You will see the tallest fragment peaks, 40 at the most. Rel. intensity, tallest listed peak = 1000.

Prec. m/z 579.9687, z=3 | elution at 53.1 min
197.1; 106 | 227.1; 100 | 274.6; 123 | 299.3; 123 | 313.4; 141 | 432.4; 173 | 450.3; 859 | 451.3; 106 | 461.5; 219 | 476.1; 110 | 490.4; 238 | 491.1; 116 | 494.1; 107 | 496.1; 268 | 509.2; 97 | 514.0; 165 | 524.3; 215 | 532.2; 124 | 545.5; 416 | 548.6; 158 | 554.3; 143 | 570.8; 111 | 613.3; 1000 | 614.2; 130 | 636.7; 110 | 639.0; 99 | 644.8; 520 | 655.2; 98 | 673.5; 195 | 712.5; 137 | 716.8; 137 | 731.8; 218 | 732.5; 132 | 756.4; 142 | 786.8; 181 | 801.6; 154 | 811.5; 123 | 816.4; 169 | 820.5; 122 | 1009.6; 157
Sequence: ERPVGVLTSSVYGW(+31.99)R, uncertain, 40%
Observed mass: 1736.884 Da
What each peak is: {"y2++": 197.1, "y3": 450.3, "y4": 613.3, "y5": 712.5, "b10++": 514.0, "b12++": 644.8, "b13++": 673.5, "b9-H2O++": 461.5, "y3 M+1": 451.3, "y4 M+1": 614.2}

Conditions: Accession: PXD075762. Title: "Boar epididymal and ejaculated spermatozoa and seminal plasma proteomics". Origin (species): Sus scrofa domesticus. Conditions of this sample: strain: Pietrain; material: ejaculated spermatozoa; health: mature fertile; fraction: gel band 16; extract: SDS extraction, SDS-PAGE in-gel tryptic digest. Proteolytic enzyme: trypsin. For these measurements the instrument was LTQ Orbitrap Velos and fragmentation was done by CID. Fragments were measured at unit resolution, so match them within 0.5 m/z.